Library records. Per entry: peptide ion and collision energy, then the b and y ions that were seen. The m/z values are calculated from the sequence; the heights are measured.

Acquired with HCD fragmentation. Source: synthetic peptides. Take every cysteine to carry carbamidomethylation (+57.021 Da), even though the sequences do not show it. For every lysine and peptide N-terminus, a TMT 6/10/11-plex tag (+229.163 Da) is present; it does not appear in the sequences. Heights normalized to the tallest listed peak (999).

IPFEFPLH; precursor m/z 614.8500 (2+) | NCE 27
156.077: 999 = y1
269.161: 40 = y2
343.254: 320 = b1
366.214: 420 = y3
513.282: 120 = y4
587.375: 20 = b3
716.418: 250 = b4
863.486: 380 = b5
886.446: 130 = y7
960.539: 20 = b6
1073.623: 340 = b7

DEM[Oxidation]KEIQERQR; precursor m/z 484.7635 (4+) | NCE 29
175.119: 125 = y1
230.143: 375 = y3^2
415.236: 999 = y6^2
474.240: 250 = b2
489.770: 375 = b4^2
531.286: 250 = y10^3
554.291: 749 = b5^2
587.978: 125 = b10^3
588.321: 125 = y4

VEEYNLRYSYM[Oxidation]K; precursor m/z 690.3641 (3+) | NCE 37
262.159: 18 = y2^2
329.239: 561 = b1
343.691: 35 = y3^2
376.276: 648 = y1
387.207: 18 = y4^2
458.281: 596 = b2
523.311: 123 = y2
567.311: 683 = b7^2
587.324: 999 = b3
603.331: 35 = y7^2
648.843: 88 = b8^2
660.353: 53 = y8^2
686.374: 123 = y3
692.359: 175 = b9^2
741.884: 105 = y9^2
750.387: 614 = b4
773.406: 158 = y4
773.891: 175 = b10^2
806.406: 70 = y10^2
847.408: 70 = b11^2
864.430: 981 = b5
870.927: 88 = y11^2
936.470: 123 = y5
977.514: 298 = b6
1383.711: 18 = b9

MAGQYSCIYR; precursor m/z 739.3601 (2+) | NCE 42
175.119: 999 = y1
338.182: 230 = y2
361.211: 649 = b1
432.248: 320 = b2
451.266: 110 = y3
489.269: 290 = b3
611.297: 80 = y4
617.328: 829 = b4
698.329: 90 = y5
780.391: 230 = b5
861.392: 70 = y6
867.423: 210 = b6
989.451: 30 = y7
1027.454: 150 = b7
1046.472: 110 = y8
1117.510: 170 = y9
1140.538: 20 = b8

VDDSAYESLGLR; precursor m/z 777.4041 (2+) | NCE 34
175.119: 759 = y1
288.203: 50 = y2
329.239: 440 = b1
345.224: 110 = y3
444.266: 629 = b2
458.309: 90 = y4
545.341: 519 = y5
559.292: 999 = b3
646.325: 140 = b4
674.383: 50 = y6
717.362: 490 = b5
837.446: 60 = y7
880.425: 210 = b6
908.484: 60 = y8
995.516: 549 = y9
1009.468: 230 = b7
1096.500: 150 = b8
1110.543: 230 = y10
1209.584: 50 = b9
1225.570: 200 = y11
1266.605: 90 = b10
1379.689: 80 = b11

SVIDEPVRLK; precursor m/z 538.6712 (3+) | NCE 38
317.202: 80 = b1
323.234: 20 = y3^2
376.276: 150 = y1
416.271: 110 = b2
421.295: 589 = y5^2
485.816: 999 = y6^2
489.360: 170 = y2
529.355: 90 = b3
543.329: 30 = y7^2
563.327: 50 = b8^2
599.871: 30 = y8^2
619.869: 10 = b9^2
644.382: 659 = b4
649.406: 50 = y9^2
773.424: 240 = b5
841.582: 10 = y5
969.545: 10 = b7

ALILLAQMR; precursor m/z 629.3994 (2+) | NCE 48
175.119: 779 = y1
301.207: 729 = b1
306.159: 150 = y2
414.291: 849 = b2
505.255: 90 = y4
527.375: 999 = b3
618.339: 100 = y5
640.460: 749 = b4
731.423: 60 = y6
753.544: 190 = b5
824.581: 80 = b6
844.507: 70 = y7

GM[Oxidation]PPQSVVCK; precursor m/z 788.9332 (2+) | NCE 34
287.192: 235 = b1
376.276: 235 = y1
434.227: 676 = b2
523.797: 118 = y7^2
531.280: 59 = b3
536.306: 411 = y2
572.323: 999 = y8^2
635.375: 323 = y3
734.443: 147 = y4
821.475: 176 = y5
843.423: 29 = b6
942.492: 59 = b7
949.534: 59 = y6
1041.560: 59 = b8
1046.587: 176 = y7
1143.639: 529 = y8

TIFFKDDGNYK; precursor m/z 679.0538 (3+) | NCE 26
331.218: 90 = b1
376.276: 50 = y1
444.302: 60 = b2
548.352: 50 = b5^2
591.370: 40 = b3
605.865: 380 = b6^2
649.361: 40 = y7^2
653.382: 20 = y3
663.379: 999 = b7^2
691.890: 20 = b8^2
710.403: 509 = y4
722.895: 70 = y8^2
738.439: 20 = b4
748.911: 60 = b9^2
796.430: 120 = y9^2
825.430: 150 = y5
830.443: 40 = b10^2
852.972: 120 = y10^2

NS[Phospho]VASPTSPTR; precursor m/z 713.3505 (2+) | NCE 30
175.119: 430 = y1
344.213: 559 = b1
373.219: 350 = y3
460.251: 200 = y4
511.211: 440 = b2
561.299: 40 = y5
610.280: 30 = b3
658.352: 999 = y6
681.317: 549 = b4
745.384: 509 = y7
768.349: 120 = b5
816.421: 659 = y8
915.489: 709 = y9
966.450: 30 = b7
1053.482: 30 = b8
1082.488: 40 = y10
1251.582: 50 = b10

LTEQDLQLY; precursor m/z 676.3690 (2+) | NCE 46
182.081: 80 = y1
295.165: 20 = y2
343.254: 220 = b1
444.302: 180 = b2
573.345: 280 = b3
701.403: 130 = b4
816.430: 999 = b5
929.514: 40 = b6
1057.573: 10 = b7

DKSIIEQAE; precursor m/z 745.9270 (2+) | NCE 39
148.060: 230 = y1
219.098: 100 = y2
345.197: 300 = b1
347.156: 10 = y3
451.789: 999 = b4^2
508.331: 609 = b5^2
572.853: 709 = b6^2
636.882: 320 = b7^2
672.400: 50 = b8^2
702.455: 90 = b2
789.487: 200 = b3
902.571: 150 = b4
1015.655: 60 = b5
1144.698: 70 = b6
1146.657: 10 = y8

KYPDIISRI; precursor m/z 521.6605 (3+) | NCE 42
132.102: 20 = y1
288.203: 20 = y2
294.218: 200 = b1^2
375.235: 60 = y3
375.749: 140 = b2^2
481.789: 999 = b4^2
488.319: 280 = y4
538.331: 220 = b5^2
587.428: 30 = b1
594.873: 70 = b6^2
601.403: 190 = y5
638.389: 50 = b7^2
716.430: 30 = y6
750.491: 10 = b2
813.483: 80 = y7
962.571: 10 = b4
976.546: 30 = y8